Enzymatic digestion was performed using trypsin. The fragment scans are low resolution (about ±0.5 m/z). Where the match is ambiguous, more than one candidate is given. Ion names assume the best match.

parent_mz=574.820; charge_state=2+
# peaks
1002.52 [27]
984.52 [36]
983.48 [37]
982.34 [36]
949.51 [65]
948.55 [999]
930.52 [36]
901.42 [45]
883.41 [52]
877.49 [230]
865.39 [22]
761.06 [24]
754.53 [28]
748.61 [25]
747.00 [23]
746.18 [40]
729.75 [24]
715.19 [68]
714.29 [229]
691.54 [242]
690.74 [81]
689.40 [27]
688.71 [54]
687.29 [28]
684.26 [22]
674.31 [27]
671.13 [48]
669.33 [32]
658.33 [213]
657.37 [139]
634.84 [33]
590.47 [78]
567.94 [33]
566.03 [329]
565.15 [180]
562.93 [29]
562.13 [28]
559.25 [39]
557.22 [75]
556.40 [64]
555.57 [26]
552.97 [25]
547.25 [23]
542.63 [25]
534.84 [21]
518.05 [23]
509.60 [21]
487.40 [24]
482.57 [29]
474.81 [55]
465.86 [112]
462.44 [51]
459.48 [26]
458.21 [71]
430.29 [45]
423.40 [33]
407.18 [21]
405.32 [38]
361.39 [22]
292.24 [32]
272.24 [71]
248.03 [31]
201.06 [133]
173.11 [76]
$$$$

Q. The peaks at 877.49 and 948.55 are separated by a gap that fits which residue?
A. The residue matching the gap of 71.06 is alanine (A), residue mass 71.04.

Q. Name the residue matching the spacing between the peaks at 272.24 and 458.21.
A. The interval measures 185.97 and matches tryptophan (W), residue mass 186.08.

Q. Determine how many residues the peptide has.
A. The peptide has 10 residues.

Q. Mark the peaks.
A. 361.39 [y3 +LTK] | 462.44 [y4 +T] | 590.47 [y5 +Q] | 691.54 [y6 +T] | 877.49 [y7 +W] | 948.55 [y8 +A] | 201.06 [b2 +TV] | 272.24 [b3 +A] | 458.21 [b4 +W] | 559.25 [b5 +T] | 687.29 [b6 +Q] | 901.42 [b8 +TL] | 1002.52 [b9 +T] | 930.52 [y8-H2O] | 465.86 [y8-H2O++] | 669.33 [b6-H2O] | 173.11 [a2] | 566.03 [p-H2O++] | 949.51 [y8 M+1]

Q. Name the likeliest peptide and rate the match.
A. TVAWTQTLTK
Estimated confidence: very strong

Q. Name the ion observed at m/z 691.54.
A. m/z 691.54 is y6: the last 6 residues (TQTLTK), charge 1+.